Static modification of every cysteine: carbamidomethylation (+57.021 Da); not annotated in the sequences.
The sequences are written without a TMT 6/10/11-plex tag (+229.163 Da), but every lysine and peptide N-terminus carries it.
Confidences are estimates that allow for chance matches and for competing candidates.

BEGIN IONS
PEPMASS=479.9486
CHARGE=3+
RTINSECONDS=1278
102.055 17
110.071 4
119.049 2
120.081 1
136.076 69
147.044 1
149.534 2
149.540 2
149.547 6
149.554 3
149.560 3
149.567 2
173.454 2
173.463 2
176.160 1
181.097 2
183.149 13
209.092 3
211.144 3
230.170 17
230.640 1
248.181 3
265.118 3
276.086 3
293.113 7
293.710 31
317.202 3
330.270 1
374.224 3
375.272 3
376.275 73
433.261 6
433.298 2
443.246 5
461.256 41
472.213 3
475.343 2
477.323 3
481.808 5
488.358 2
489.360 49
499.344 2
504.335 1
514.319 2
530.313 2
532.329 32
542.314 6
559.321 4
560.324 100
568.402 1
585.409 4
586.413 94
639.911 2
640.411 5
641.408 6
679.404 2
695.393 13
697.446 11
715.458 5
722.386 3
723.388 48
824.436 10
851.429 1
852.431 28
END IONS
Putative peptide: SGSVYEPLK (99%)
Mods: only the fixed ones; Molecular formula: C60[13C]8H110N12[15N]2O19; Intensity explained: 88%; Bond coverage: 8 of 8; Protein: Phosphorylase b kinase regulatory subunit beta (PHKB, Q93100); Taxon: Homo sapiens; Precursor neutral mass: 1436.824 Da; Stretches of unproven order: none
Assignments:
| m/z | ion |
|---|---|
| 560.324 | b4 |
| 586.413 | y3 |
| 376.275 | y1 |
| 136.076 | imm Y |
| 489.360 | y2 |
| 723.388 | b5 |
| 461.256 | b3 |
| 532.329 | a4 |
| 293.710 | y3²⁺ |
| 852.431 | b6 |
| 230.170 | intact tag |
| 102.055 | imm E |
| 695.393 | a5 |
| 183.149 | PL-CO internal |
| 697.446 | y4-H2O |
| 824.436 | a6 |
| 293.113 | YE internal |
| 542.314 | b4-H2O |
| 433.261 | a3 |
| 715.458 | y4 |
| 443.246 | b3-H2O |
| 265.118 | YE-CO internal |
| 211.144 | PL internal |
| 374.224 | b2 |
| 317.202 | b1 |
| 568.402 | y3-H2O |

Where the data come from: Sample origin: Homo sapiens. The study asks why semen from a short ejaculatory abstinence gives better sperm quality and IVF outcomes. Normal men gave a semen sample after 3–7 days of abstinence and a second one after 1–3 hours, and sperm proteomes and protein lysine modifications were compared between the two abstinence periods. Experimental condition: material: sperm from semen; clinical group: normal. Digestion: trypsin. Fragment spectra were generated by HCD and measured on Orbitrap Fusion.